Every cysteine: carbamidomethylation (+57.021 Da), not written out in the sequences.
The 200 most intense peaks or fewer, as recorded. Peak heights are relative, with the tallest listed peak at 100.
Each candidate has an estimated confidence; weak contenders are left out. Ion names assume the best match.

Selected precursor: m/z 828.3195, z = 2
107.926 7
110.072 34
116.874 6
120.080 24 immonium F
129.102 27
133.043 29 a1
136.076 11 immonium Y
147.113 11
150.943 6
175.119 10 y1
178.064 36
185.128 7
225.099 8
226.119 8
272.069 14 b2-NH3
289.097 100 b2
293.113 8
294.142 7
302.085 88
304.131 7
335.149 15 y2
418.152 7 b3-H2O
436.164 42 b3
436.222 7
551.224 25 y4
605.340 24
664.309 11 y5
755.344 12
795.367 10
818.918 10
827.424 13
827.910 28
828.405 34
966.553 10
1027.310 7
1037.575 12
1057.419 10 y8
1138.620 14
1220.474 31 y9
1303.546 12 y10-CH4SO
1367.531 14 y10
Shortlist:
1) CQFYM[Oxidation]DMLSECR | 0.50
2) CQFYMDM[Oxidation]LSECR | 0.45
Positional isomers that this scan does not fully resolve.
Protein: (thale cress) hypothetical protein (At5g64400, A0A178UEN0)
Location: 124-135
Protein's organism: Arabidopsis thaliana

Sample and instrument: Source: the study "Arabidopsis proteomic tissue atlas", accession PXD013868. The sample was taken from Arabidopsis thaliana. The sample: strain: Columbia-0; genotype: wild type. Digestion enzyme: trypsin. Peptides were fragmented with HCD and the spectra were recorded on Q Exactive HF.